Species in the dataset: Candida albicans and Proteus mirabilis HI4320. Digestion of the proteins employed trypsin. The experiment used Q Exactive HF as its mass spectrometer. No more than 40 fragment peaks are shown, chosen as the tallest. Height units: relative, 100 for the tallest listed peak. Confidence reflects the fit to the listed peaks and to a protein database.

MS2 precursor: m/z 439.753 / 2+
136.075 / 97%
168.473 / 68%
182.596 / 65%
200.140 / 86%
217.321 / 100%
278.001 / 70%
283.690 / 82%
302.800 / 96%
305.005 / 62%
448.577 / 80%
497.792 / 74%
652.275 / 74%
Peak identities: no ion series assigned
Top hit: no reliable match
Neutral mass: 877.491 Da